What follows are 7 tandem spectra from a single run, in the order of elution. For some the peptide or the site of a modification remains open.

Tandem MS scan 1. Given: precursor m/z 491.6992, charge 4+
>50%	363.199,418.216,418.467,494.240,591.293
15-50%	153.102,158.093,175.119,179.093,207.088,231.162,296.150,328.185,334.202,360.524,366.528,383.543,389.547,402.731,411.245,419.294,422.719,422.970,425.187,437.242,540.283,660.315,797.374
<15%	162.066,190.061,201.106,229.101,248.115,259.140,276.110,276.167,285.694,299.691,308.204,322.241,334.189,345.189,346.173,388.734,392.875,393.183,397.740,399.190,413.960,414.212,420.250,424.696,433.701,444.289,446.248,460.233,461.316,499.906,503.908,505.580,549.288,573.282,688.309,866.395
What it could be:
- (tmtpro)-RHS(ph)HS(ph)HS(ph)PMSTR 98%
Formula: C64[13C]7H118N25[15N]2O30P3S | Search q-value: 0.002
Ion assignments:
- y1-NH3, 158.093
- y1, 175.119
- b1 2+, 231.162
- y2-NH3, 259.140
- y2, 276.167
- y5 2+, 296.150
- b2 2+, 299.691
- b3-H3PO4 2+, 334.202
- y3-H2O, 345.189
- y3-NH3, 346.173
- y3, 363.199
- y7-H3PO4 2+, 399.190
- b4-H3PO4 2+, 402.731
- b1, 461.316
- y4, 494.240
- y5-H2O, 573.282
- y5, 591.293
- y6-H3PO4, 660.315
- y7-H3PO4, 797.374

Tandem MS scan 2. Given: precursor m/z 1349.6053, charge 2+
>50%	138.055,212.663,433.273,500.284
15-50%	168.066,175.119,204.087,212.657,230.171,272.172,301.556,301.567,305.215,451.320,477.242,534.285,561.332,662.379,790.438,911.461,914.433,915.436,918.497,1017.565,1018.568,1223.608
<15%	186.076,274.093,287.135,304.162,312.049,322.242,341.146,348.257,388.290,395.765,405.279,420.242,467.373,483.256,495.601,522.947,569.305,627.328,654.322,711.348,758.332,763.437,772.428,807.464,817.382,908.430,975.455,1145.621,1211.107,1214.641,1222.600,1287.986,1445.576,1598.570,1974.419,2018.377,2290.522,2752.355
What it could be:
- (tmtpro)-QQTQQVQS(ph)PVDSATM(ox)S(ph)PVER isolated at M+2 95%
Formula: C98[13C]7H177N29[15N]2O45P2S
Ion assignments:
- y1, 175.119
- y2-NH3, 287.135
- y2, 304.162
- whole tag, 305.215
- a1, 405.279
- b1, 433.273
- y4-NH3, 483.256
- y4, 500.284
- b2, 561.332
- y5-H3PO4, 569.305
- b3, 662.379
- b4-H2O, 772.428
- b4, 790.438
- y7-H3PO4, 817.382
- b5, 918.497
- y9-H3PO4, 975.455
- b6, 1017.565
- b6 M+1, 1018.568
- b7, 1145.621
- b8-H3PO4, 1214.641

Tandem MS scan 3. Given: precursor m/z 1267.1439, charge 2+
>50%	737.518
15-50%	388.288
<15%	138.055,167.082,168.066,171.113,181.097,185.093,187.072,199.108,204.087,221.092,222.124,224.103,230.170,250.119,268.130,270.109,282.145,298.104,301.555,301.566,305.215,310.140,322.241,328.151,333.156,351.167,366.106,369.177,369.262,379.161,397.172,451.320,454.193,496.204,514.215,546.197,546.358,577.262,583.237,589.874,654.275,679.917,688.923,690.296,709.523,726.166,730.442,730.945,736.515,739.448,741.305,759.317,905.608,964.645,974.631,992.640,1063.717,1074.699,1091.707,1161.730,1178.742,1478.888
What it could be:
- (tmtpro)-K(tmtpro)PASVSPTTPTS(ph)PTEGEAS isolated at M+1 75%
- (tmtpro)-K(tmtpro)PASVSPTT(ph)PTSPTEGEAS isolated at M+1 10%
- none of these 15%
The site of the modification is ambiguous.
Ion assignments under the best match:
- internal SP-H2O, 167.082
- internal PT-CO, 171.113
- internal PT-H2O, 181.097
- internal SP, 185.093
- internal EG, 187.072
- internal PT, 199.108
- whole tag, 305.215
- internal PTE-H2O, 310.140
- internal PTE, 328.151
- internal PTS(ph), 366.106
- internal PTEGE, 514.215
- y7, 690.296
- a1, 709.523
- b9-H2O 2+, 730.442
- b9-H2O 2+ M+1, 730.945
- b1, 737.518
- b9 2+, 739.448
- y8-H3PO4, 759.317
- b3, 905.608
- a4, 964.645
- b4-H2O, 974.631
- b4, 992.640
- a5, 1063.717
- b5, 1091.707
- b6, 1178.742

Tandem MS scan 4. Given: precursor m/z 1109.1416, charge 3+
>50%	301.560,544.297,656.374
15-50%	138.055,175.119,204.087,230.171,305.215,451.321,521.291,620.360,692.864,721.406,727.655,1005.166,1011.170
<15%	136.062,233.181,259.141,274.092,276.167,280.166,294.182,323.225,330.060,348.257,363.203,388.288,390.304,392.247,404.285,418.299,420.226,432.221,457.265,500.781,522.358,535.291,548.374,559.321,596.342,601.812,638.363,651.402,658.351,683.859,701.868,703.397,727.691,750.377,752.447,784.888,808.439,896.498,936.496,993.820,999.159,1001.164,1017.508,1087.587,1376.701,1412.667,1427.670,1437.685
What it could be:
- (tmtpro)-SEVTSQSGLS(ph)NSS(ph)DS(ph)LDSSTRPPSVTR 40%
- (tmtpro)-SEVTSQSGLSNS(ph)S(ph)DS(ph)LDSSTRPPSVTR 25%
- (tmtpro)-SEVTSQSGLS(ph)NS(ph)SDS(ph)LDSSTRPPSVTR 20%
The site of the modification is ambiguous.
Ion assignments under the best match:
- y1, 175.119
- y2-NH3, 259.141
- y2, 276.167
- y5 2+, 280.166
- whole tag, 305.215
- b1, 392.247
- internal SSTR, 432.221
- y8 2+, 457.265
- y9 2+, 500.781
- b2, 521.291
- y10-H2O 2+, 535.291
- y10 2+, 544.297
- y5, 559.321
- y11 2+, 601.812
- b3, 620.360
- y6-H2O, 638.363
- y6, 656.374
- y12 2+, 658.351
- y13-H3PO4 2+, 692.864
- b4-H2O, 703.397
- b4, 721.406
- y14-H3PO4 2+, 750.377
- b5, 808.439
- y8-NH3, 896.498
- b6, 936.496
- y10, 1087.587
- b11-H3PO4, 1376.701

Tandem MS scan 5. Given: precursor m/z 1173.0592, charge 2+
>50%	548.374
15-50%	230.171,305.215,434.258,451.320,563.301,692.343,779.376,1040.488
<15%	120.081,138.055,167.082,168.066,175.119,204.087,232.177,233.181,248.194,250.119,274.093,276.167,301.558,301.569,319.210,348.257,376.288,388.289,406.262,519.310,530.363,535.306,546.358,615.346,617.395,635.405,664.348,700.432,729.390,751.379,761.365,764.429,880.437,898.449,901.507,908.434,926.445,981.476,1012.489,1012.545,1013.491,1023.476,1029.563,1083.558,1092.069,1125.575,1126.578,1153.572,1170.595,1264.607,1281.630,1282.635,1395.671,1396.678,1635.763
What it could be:
- (tmtpro)-EEESFNIQNSM(ox)S(ph)PK(tmtpro) isolated at M+1 55%
- (tmtpro)-EEESFNIQNS(ph)M(ox)SPK(tmtpro) isolated at M+1 45%
The site of the modification is ambiguous.
Ion assignments under the best match:
- imm(F), 120.081
- whole tag, 305.215
- a1, 406.262
- b1, 434.258
- y1, 451.320
- y2-H2O, 530.363
- a2, 535.306
- y2, 548.374
- b2, 563.301
- y3-H3PO4, 617.395
- a3, 664.348
- b3, 692.343
- a4, 751.379
- b4-H2O, 761.365
- y4-H3PO4, 764.429
- b4, 779.376
- a5, 898.449
- b5-H2O, 908.434
- b5, 926.445
- a6, 1012.489
- a6 M+1, 1013.491
- b6, 1040.488
- a7, 1125.575
- a7 M+1, 1126.578
- b7, 1153.572
- b8-NH3, 1264.607
- b8, 1281.630
- b8 M+1, 1282.635
- b9, 1395.671
- b9 M+1, 1396.678

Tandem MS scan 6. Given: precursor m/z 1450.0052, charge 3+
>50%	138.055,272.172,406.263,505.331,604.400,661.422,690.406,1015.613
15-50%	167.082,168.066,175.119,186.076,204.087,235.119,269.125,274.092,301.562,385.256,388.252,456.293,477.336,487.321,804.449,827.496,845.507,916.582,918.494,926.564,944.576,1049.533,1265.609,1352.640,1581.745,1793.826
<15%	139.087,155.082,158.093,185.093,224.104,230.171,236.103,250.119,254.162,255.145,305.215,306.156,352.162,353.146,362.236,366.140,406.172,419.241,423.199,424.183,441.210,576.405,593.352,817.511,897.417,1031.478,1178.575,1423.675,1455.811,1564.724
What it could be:
- (tmtpro)-TVVGPSVAPGNTAPS(ph)PSSPTSPT(ph)PDGTASSEMNNPHAIPR isolated at M+1 20%
- (tmtpro)-TVVGPSVAPGNTAPS(ph)PSS(ph)PTSPTPDGTASSEMNNPHAIPR isolated at M+1 10%
- (tmtpro)-TVVGPSVAPGNTAPS(ph)PSSPTS(ph)PTPDGTASSEMNNPHAIPR isolated at M+1 10%
- (tmtpro)-TVVGPSVAPGNTAPSPSS(ph)PTSPT(ph)PDGTASSEMNNPHAIPR isolated at M+1 10%
- none of these 50%
The site of the modification is ambiguous.
Ion assignments under the best match:
- internal GP, 155.082
- y1-NH3, 158.093
- internal PS-H2O, 167.082
- y1, 175.119
- internal PS, 185.093
- internal PH, 235.119
- y2-H2O, 254.162
- y2-NH3, 255.145
- internal PGN, 269.125
- y2, 272.172
- whole tag, 305.215
- internal PHA, 306.156
- y3, 385.256
- b1, 406.263
- internal PHAI, 419.241
- internal PGNTA, 441.210
- y4, 456.293
- a2, 477.336
- b2-H2O, 487.321
- b2, 505.331
- a3, 576.405
- y5, 593.352
- b3, 604.400
- b4, 661.422
- y6, 690.406
- y7, 804.449
- a6, 817.511
- b6-H2O, 827.496
- b6, 845.507
- y17 2+, 897.417
- a7, 916.582
- y8, 918.494
- b7-H2O, 926.564
- b7, 944.576
- b8, 1015.613
- y9, 1049.533
- y10, 1178.575
- y11, 1265.609
- y12, 1352.640
- y13, 1423.675
- b13, 1455.811
- y15-NH3, 1564.724
- y15, 1581.745
- y17, 1793.826

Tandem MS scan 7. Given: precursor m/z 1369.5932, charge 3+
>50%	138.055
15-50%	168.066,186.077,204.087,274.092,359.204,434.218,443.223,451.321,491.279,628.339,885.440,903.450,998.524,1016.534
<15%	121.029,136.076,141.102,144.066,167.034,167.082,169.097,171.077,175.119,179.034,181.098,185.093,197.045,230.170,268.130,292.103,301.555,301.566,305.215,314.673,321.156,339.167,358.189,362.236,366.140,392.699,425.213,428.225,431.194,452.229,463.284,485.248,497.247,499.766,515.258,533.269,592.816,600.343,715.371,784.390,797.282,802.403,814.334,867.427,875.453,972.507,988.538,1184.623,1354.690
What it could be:
- (tmtpro)-GEHSSTLPASTPS(ph)YTSGTSPTSLSSLEEDSDSS(ph)PSR isolated at M+1 30%
- (tmtpro)-GEHSSTLPASTPSYTSGTSPTSLSSLEEDSDS(ph)S(ph)PSR isolated at M+1 25%
- (tmtpro)-GEHSSTLPASTPSYTSGTSPTSLSSLEEDS(ph)DS(ph)SPSR isolated at M+1 15%
- none of these 30%
The site of the modification is ambiguous.
Ion assignments under the best match:
- imm(Y), 136.076
- internal PA-CO, 141.102
- internal SP-H2O, 167.082
- internal PA, 169.097
- y1, 175.119
- internal SP, 185.093
- whole tag, 305.215
- b3 2+, 314.673
- b4 2+, 358.189
- y3, 359.204
- b1, 362.236
- b5-H2O 2+, 392.699
- y4-H3PO4, 428.225
- b6-H2O 2+, 443.223
- b6 2+, 452.229
- a2, 463.284
- b2, 491.279
- b7-H2O 2+, 499.766
- y5-H3PO4, 515.258
- b9 2+, 592.816
- a3, 600.343
- b3, 628.339
- b4, 715.371
- b5-H2O, 784.390
- y7-H2O, 797.282
- b5, 802.403
- a6, 875.453
- b6-H2O, 885.440
- b6, 903.450
- a7, 988.538
- b7-H2O, 998.524
- b7, 1016.534
- b9, 1184.623
- b11-H2O, 1354.690

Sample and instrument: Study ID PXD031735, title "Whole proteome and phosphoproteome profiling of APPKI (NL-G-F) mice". Species: Mus musculus. Brains lysed, digested, labeled with 16 TMT tags and pooled; basic pH RP fractionation, 95% phosphopeptide enrichment and 5% whole proteome; nano-LC 2.5 h (proteome) or 4 h (phospho) gradient on Q Exactive HF. Conditions of this sample: material: brain. Protease for the digest: trypsin. The fragmentation method was HCD, and the measurements were made on Q Exactive HF.